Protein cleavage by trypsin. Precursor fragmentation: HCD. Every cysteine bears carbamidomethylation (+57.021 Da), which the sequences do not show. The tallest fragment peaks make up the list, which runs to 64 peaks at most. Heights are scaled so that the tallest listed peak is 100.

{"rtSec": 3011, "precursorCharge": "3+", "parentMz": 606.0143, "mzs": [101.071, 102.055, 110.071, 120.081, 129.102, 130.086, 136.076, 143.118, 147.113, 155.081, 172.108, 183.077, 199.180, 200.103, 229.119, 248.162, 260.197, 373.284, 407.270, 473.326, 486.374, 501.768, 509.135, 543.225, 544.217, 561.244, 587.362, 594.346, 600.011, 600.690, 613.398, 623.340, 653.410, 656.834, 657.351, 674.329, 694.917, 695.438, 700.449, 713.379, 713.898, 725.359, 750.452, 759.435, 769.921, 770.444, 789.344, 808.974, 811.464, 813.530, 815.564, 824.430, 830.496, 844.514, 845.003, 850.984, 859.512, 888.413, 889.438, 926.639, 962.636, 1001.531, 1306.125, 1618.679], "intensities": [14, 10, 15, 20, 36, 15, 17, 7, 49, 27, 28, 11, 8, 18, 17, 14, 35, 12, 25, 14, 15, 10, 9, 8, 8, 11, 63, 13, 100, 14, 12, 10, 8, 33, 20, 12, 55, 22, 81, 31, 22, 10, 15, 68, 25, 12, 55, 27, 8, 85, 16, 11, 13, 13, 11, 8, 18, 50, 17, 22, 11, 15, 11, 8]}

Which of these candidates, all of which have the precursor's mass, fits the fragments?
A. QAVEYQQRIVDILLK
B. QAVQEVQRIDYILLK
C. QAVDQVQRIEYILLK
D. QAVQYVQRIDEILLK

The answer is A, QAVEYQQRIVDILLK.

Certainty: 0.99
Identified fragments:
  101.071 a(1)
  102.055 imm E
  129.102 y(1)-H2O
  130.086 y(1)-NH3
  136.076 imm Y
  147.113 y(1)
  172.108 a(2)
  183.077 b(2)-NH3
  200.103 b(2)
  229.119 VE internal
  260.197 y(2)
  373.284 y(3)
  407.270 y(7)++
  486.374 y(4)
  600.011 precursor-H2O+++
  656.834 b(11)-H2O++
  694.917 y(11)++
  700.449 y(6)
  713.379 b(12)-H2O++
  759.435 y(12)++
  769.921 b(13)-H2O++
  808.974 y(13)++
  813.530 y(7)